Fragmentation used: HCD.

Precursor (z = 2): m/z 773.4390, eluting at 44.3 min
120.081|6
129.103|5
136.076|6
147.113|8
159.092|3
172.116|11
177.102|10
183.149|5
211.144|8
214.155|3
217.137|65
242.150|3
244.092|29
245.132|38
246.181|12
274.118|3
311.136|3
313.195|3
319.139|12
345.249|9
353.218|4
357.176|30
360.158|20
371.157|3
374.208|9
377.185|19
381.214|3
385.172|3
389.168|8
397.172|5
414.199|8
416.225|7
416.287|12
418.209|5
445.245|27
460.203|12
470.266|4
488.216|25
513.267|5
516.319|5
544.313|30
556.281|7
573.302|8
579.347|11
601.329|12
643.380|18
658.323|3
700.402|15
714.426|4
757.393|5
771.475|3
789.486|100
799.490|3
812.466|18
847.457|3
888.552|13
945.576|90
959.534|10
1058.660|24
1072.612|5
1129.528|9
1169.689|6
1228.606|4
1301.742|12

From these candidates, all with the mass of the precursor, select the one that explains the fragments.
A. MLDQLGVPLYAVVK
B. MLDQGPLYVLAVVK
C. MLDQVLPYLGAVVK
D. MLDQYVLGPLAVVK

Candidate A, MLDQLGVPLYAVVK. The number of matched b and y ions is 15 for A, 9 for B, 9 for C and 9 for D.

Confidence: high
Assignments: y1-H2O 129.103, immonium Y 136.076, y1 147.113, internal PL-CO 183.149, internal PL 211.144, internal QL-CO 214.155, a2 217.137, internal QL 242.150, internal DQ 244.092, b2 245.132, y2 246.181, y3 345.249, internal LDQ 357.176, b3 360.158, internal PLY 374.208, internal DQLG 414.199, y4 416.287, internal PLYA 445.245, b4 488.216, internal PLYAV 544.313, y5 579.347, internal PLYAVV 643.380, b6 658.323, b7 757.393, y7 789.486, y8 888.552, y9 945.576, y10 1058.660, y11-NH3 1169.689, y12 1301.742